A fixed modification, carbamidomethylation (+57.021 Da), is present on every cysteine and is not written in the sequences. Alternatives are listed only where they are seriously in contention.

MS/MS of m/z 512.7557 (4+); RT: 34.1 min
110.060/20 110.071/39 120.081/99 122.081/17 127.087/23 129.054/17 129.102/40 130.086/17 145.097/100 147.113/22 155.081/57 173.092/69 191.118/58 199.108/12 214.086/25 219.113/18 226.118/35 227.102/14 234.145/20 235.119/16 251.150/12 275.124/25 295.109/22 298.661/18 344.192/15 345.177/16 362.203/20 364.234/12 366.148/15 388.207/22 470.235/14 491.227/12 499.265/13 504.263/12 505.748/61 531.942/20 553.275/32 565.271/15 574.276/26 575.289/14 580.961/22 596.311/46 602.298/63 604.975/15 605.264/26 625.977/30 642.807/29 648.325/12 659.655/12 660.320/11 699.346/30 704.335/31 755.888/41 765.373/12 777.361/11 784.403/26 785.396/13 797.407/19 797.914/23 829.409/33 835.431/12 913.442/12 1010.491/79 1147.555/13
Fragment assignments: 147.113 -> y1 | 234.145 -> y2 | 362.203 -> y3 | 499.265 -> y4 | 596.311 -> y5 | 298.661 -> y5 2+ | 784.403 -> y7 | 913.442 -> y8 | 1010.491 -> y9 | 505.748 -> y9 2+ | 1147.555 -> y10 | 574.276 -> y10 2+ | 642.807 -> y11 2+ | 699.346 -> y12 2+ | 755.888 -> y13 2+ | 504.263 -> y13 3+ | 829.409 -> y14 2+ | 553.275 -> y14 3+ | 602.298 -> y15 3+ | 625.977 -> y16 3+ | 659.655 -> y17 3+ | 173.092 -> b2 | 129.102 -> y1-H2O | 130.086 -> y1-NH3 | 344.192 -> y3-H2O | 345.177 -> y3-NH3 | 565.271 -> y10-H2O 2+ | 797.407 -> y14-CH4SO 2+ | 155.081 -> b2-H2O | 226.118 -> b3-H2O | 145.097 -> a2 | 191.118 -> int. AF-CO | 199.108 -> int. TP | 219.113 -> int. AF | 227.102 -> int. PE | 235.119 -> int. HP | 251.150 -> int. IH | 275.124 -> int. HH | 295.109 -> int. FM(+15.99) | 364.234 -> int. IIH | 366.148 -> int. AFM(+15.99) | 388.207 -> int. IHH | 110.071 -> imm. H | 120.081 -> imm. F | 797.914 -> y14-CH4SO 2+ M+1
Likeliest peptide: ATAFM(+15.99)IIHHPESTPHQSK [very strong]
Molecular formula: C90H138N26O27S; Monoisotopic mass: 2046.9945 Da; Matched intensity: 81%; Protein match: Beta-taxilin (TXLNB, Q8N3L3); Position in protein: 504-521; Organism: Homo sapiens

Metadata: The specimen is from Homo sapiens. Ions fragmented via HCD.